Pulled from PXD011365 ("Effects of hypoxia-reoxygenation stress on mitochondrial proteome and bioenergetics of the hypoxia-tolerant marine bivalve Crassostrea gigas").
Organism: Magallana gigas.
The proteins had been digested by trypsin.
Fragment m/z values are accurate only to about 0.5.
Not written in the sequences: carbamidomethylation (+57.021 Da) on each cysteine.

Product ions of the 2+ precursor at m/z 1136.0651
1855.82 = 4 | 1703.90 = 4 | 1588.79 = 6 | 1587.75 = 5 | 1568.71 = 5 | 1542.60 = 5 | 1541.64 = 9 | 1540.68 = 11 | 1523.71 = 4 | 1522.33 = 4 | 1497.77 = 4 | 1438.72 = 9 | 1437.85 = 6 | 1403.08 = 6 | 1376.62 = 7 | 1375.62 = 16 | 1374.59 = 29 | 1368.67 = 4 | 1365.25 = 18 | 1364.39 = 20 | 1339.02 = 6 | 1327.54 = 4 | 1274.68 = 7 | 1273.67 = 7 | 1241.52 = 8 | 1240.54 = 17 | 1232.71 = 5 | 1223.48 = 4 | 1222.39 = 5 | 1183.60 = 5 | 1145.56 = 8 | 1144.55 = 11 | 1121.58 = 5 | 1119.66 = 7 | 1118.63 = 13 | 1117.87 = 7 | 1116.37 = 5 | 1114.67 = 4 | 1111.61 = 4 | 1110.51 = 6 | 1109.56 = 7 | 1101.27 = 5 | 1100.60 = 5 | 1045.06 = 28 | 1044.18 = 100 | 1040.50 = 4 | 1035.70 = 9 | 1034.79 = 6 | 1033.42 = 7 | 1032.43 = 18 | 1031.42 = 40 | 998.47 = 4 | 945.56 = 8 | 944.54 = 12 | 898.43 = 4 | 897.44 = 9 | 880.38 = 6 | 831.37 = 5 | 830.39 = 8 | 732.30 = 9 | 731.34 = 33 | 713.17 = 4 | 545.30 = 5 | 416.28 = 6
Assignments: y4 = 416.28; y5 = 545.30; y6 = 731.34; y7 = 830.39; y8 = 944.54; y9 = 1031.42; y10 = 1144.55; y11 = 1273.67; y12 = 1374.59; y14 = 1587.75; y19^2 = 1044.18; y20^2 = 1100.60; b9 = 897.44; b10 = 998.47; b12 = 1240.54; b13 = 1327.54; b15 = 1540.68; b17 = 1855.82; b9-17 = 880.38; b11-18 = 1109.56; b15-17 = 1523.71; y6 13C = 732.30; y7 13C = 831.37; b9 13C = 898.43; y8 13C = 945.56; y9 13C = 1032.43; y10 13C = 1145.56; b12 13C = 1241.52; y12 13C = 1375.62; b15 13C = 1541.64; y14 13C = 1588.79
Suggested sequence: ALPEASDNVTEISNVWEGLAR (prob. 0.99)
Matched intensity: 64%
Cleavages seen: 12 of 20
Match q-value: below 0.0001
Measured neutral mass: 2270.116 Da